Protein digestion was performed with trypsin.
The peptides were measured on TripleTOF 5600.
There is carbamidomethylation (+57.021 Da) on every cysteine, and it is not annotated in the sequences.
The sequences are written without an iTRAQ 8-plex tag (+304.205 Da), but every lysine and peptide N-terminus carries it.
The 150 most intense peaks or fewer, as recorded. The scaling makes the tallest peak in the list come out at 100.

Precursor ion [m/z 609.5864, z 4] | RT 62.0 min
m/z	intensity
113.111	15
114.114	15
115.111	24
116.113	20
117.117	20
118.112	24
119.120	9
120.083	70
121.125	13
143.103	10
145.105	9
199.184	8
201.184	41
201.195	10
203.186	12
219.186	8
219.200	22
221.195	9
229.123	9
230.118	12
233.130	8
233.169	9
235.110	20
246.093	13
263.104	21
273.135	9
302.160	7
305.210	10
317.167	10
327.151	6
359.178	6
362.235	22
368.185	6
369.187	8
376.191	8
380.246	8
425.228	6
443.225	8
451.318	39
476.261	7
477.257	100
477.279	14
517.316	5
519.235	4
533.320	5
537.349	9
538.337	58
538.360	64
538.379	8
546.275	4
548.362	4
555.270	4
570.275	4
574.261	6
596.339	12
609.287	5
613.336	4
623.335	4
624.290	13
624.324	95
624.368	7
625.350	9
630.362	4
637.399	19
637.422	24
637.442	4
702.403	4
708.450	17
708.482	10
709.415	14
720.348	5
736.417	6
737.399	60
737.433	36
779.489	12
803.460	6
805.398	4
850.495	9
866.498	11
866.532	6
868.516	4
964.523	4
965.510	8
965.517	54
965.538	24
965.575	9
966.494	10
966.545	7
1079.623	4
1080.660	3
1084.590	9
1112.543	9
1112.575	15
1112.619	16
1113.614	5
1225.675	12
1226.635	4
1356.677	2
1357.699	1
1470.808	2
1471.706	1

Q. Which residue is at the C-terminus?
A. Lysine, symbol K.

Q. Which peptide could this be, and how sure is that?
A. GN(+0.98)FLIDFLMGGVSAAVSK (prob. 99%)

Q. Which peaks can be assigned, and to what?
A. 113.111 [reporter ion]; 114.114 [reporter ion]; 115.111 [reporter ion]; 116.113 [reporter ion]; 117.117 [reporter ion]; 118.112 [reporter ion]; 119.120 [reporter ion]; 305.210 [cleaved tag]; 362.235 [b1]; 451.318 [y1]; 477.257 [b2]; 538.360 [y2]; 596.339 [a3]; 624.324 [b3]; 637.422 [y3]; 708.450 [y4]; 709.415 [a4]; 737.399 [b4]; 779.489 [y5]; 850.495 [b5]; 866.532 [y6]; 965.517 [b6]; 965.575 [y7]; 1079.623 [y9]; 1084.590 [a7]; 1112.575 [b7]; 1225.675 [b8]; 1470.808 [y12]